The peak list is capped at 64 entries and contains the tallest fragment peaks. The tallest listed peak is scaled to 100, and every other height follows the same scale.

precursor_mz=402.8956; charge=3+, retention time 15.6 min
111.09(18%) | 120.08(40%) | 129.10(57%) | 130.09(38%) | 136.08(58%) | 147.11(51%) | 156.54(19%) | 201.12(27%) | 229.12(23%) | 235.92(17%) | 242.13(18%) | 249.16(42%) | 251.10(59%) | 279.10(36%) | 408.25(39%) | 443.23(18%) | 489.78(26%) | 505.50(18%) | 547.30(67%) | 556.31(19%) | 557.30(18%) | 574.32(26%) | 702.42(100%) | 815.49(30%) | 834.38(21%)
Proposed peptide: LDYIKENALK
Conf.: 99%
Modifications: none | Formula: C55H91N13O17 | Mass error: -0.5 ppm | Matched intensity: 76% | Backbone bonds with an ion: 6 of 9 | Protein match: FAD/NAD(P)-binding oxidoreductase (CPZ25_007855, A0A4P9C7A4) | Residues: 282-291 | Organism: Eubacterium maltosivorans | Neutral mass: 1205.665 Da
Assigned peaks: 129.10: y(1)-18, 130.09: y(1)-17, 136.08: immonium Y, 147.11: y(1), 201.12: a(2), 229.12: b(2), 251.10: int(DY-28), 279.10: int(DY), 408.25: y(7)^2, 443.23: int(KENA), 489.78: y(8)^2, 547.30: y(9)^2, 556.31: y(5)-18, 574.32: y(5), 702.42: y(6), 815.49: y(7)

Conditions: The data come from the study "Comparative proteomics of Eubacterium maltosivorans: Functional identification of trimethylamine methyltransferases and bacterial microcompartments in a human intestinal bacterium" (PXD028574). Organism(s): Eubacterium maltosivorans. Sample details: material: cells; medium: basal medium with 2.5 g/L peptone and 2.5 g/L yeast extract; time: late exponential phase. Proteolysis was carried out with trypsin. Fragmentation by HCD; spectra measured on Orbitrap Exploris 480.